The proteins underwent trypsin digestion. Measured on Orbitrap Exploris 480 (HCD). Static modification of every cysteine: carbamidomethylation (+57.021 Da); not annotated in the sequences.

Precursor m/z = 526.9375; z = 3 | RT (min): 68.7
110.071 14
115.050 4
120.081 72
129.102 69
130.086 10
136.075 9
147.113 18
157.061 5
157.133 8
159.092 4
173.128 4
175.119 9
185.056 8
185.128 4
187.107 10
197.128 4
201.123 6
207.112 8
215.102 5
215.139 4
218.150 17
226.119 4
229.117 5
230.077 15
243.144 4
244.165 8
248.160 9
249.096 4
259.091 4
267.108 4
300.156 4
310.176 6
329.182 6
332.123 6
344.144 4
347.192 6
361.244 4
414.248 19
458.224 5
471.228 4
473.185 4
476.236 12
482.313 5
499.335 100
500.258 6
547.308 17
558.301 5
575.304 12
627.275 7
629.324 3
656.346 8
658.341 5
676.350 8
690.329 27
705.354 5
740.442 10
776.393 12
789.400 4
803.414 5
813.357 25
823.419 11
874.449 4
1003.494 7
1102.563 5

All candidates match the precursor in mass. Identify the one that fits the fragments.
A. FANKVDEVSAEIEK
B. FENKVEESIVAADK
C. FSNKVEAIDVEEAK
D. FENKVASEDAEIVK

C
The matched b and y ions number 2 for A, 1 for B, 12 for C and 3 for D.

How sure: very strong, 99%
What each peak is: 120.08 -> imm(F) | 129.10 -> y1-H2O | 690.33 -> y6 | 147.11 -> y1 | 218.15 -> y2 | 575.30 -> y5 | 776.39 -> b7 | 476.24 -> y4 | 130.09 -> y1-NH3 | 207.11 -> a2 | 1003.49 -> y9 | 347.19 -> y3 | 332.12 -> b3-NH3 | 201.12 -> y2-NH3 | 329.18 -> y3-H2O | 458.22 -> y4-H2O | 803.41 -> y7 | 558.30 -> b5-H2O | 1102.56 -> y10 | 705.35 -> b6 | 874.45 -> y8 | 300.16 -> int VEA | 473.19 -> int DVEE | 344.14 -> int DVE